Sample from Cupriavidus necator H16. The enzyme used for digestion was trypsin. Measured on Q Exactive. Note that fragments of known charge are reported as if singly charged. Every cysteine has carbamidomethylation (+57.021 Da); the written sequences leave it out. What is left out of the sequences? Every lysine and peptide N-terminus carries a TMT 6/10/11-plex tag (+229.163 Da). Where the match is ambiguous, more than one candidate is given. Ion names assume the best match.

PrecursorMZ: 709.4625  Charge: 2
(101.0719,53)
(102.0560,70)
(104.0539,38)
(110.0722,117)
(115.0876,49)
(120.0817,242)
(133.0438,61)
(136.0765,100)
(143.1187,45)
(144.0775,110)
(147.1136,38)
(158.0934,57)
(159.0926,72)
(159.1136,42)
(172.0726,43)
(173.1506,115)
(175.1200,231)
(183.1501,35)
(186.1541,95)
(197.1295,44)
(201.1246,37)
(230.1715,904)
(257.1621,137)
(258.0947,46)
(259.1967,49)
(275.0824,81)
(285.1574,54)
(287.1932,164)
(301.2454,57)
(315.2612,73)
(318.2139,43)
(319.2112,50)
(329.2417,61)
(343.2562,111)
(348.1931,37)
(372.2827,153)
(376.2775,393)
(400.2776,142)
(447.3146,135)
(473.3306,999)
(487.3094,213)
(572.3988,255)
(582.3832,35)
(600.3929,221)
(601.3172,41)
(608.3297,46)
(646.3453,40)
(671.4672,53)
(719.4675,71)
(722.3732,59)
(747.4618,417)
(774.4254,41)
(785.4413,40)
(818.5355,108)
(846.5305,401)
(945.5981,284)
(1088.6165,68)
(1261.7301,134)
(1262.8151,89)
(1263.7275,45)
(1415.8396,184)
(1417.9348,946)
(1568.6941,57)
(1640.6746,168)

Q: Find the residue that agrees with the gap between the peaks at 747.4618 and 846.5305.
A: A difference of 99.0687 is observed; it matches valine (V), residue mass 99.0684.

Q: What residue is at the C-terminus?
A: Residue: lysine (K).

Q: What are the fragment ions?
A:
473.3306	y2
230.1715	tag ion
747.4618	b5
846.5305	b6
376.2775	y1
945.5981	b7
572.3988	y3
120.0817	immonium F
600.3929	b4
487.3094	b3
287.1932	b1
372.2827	a2
400.2776	b2
818.5355	y5
719.4675	a5
671.4672	y4
259.1967	a1
197.1295	VP internal
201.1246	IS internal
348.1931	SLF internal
582.3832	b4-H2O

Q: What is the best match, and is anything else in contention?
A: GISLFVVPK
Estimated confidence: secure, 99%
Other possibilities: none